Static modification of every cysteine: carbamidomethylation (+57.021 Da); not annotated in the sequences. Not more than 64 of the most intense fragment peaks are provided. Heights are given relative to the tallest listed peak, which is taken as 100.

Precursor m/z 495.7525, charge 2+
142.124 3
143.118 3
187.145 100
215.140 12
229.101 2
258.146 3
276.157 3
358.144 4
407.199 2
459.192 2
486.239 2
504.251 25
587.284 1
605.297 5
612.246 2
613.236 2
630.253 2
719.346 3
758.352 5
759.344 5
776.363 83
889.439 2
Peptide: TIGNTPMEK
Match probability: 0.99
PTMs: none
Molecular formula: C41H71N11O15S
Monoisotopic mass: 989.4852 Da
Share of listed intensity explained: 96%
Bond coverage: 7 of 8
Source protein: Photoreceptor-specific nuclear receptor (NR2E3, Q9Y5X4)
Location: 394-402
Organism: Homo sapiens
Measured neutral mass: 989.490 Da
Residues whose order the peaks leave open: E8-K9
Fragment annotation:
142.124 3 ?
143.118 3 ?
187.145 100 a2
215.140 12 b2
229.101 2 int PM
258.146 3 y2-H2O
276.157 3 y2
358.144 4 int PME
407.199 2 y3
459.192 2 int TPME
486.239 2 y4-H2O
504.251 25 y4
587.284 1 y5-H2O
605.297 5 y5
612.246 2 ?
613.236 2 ?
630.253 2 ?
719.346 3 y6
758.352 5 y7-H2O
759.344 5 y7-NH3
776.363 83 y7
889.439 2 y8

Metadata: Derived from Homo sapiens. Proteolysis was carried out with trypsin. Tandem mass spectra were obtained by HCD.